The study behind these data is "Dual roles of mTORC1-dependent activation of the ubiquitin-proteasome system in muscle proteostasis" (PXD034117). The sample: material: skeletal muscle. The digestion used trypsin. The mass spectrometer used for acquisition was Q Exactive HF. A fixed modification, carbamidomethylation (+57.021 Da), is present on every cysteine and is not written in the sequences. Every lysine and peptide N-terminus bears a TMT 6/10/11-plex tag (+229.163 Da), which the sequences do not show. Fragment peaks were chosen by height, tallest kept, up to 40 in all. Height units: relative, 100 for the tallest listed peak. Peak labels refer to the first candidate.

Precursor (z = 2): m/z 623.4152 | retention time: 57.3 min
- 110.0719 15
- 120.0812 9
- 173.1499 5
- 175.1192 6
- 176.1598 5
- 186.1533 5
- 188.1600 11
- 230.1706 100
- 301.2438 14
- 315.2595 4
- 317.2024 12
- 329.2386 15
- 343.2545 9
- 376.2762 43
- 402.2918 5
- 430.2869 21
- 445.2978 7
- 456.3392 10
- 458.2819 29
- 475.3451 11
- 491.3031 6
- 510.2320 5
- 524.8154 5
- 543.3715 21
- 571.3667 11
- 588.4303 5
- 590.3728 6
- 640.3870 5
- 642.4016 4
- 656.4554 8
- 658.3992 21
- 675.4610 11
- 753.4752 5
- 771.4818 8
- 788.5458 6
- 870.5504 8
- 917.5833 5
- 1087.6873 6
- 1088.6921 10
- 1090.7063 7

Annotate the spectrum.
230.1706 → cleaved tag
301.2438 → a_1
329.2386 → b_1
376.2762 → y_1
430.2869 → a_2
458.2819 → b_2
475.3451 → y_2
543.3715 → a_3
571.3667 → b_3
588.4303 → y_3
640.3870 → b_4-H2O
658.3992 → b_4
675.4610 → y_4
753.4752 → b_5-H2O
771.4818 → b_5
788.5458 → y_5
870.5504 → b_6
917.5833 → y_6

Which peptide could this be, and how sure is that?
VEISLVK
Probability correct: 99%